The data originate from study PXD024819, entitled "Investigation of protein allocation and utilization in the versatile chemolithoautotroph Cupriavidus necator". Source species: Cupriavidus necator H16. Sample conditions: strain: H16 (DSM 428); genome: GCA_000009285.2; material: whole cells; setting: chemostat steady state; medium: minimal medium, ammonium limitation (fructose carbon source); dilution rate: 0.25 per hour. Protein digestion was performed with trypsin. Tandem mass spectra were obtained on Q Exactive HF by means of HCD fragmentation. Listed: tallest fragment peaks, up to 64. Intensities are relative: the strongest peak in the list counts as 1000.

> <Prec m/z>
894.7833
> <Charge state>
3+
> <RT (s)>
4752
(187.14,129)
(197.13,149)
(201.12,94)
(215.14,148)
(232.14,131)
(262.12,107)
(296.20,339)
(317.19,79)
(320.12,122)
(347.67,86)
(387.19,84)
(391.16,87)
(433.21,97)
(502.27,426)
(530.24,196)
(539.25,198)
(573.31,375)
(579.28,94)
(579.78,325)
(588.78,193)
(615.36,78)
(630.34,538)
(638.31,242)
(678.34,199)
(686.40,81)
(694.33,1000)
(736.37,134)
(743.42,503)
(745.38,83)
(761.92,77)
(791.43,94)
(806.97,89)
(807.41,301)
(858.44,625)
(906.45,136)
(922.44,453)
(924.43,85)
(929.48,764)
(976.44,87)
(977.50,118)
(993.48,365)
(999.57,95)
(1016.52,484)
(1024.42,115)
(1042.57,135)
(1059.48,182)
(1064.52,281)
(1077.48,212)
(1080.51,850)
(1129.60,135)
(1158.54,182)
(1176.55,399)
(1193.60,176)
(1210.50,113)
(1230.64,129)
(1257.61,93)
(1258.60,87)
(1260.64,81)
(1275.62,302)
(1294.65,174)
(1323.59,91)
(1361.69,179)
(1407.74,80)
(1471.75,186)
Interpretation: FNEAASGLAN(+0.98)TVVLTISADLPFAM(+15.99)GR
Chance of being right: 0.80
Neutral mass: 2681.328 Da
Matched peaks: 187.14 = int LT-CO, 197.13 = int LT-H2O, 201.12 = int TV, 215.14 = int LT, 232.14 = y2+, 262.12 = b2+, 347.67 = y6++, 387.19 = int AN(+0.98)TV, 391.16 = b3+, 630.34 = y6-CH4SO+, 694.33 = y6+, 743.42 = y7-CH4SO+, 807.41 = y7+, 858.44 = y8-CH4SO+, 922.44 = y8+, 929.48 = y9-CH4SO+, 976.44 = b10+, 993.48 = y9+, 1016.52 = y10-CH4SO+, 1059.48 = b11-H2O+, 1077.48 = b11+, 1080.51 = y10+, 1129.60 = y11-CH4SO+, 1158.54 = b12-H2O+, 1176.55 = b12+, 1193.60 = y11+, 1230.64 = y12-CH4SO+, 1257.61 = b13-H2O+, 1258.60 = b13-NH3+, 1275.62 = b13+, 1294.65 = y12+, 1407.74 = y13+, 1471.75 = b15-H2O+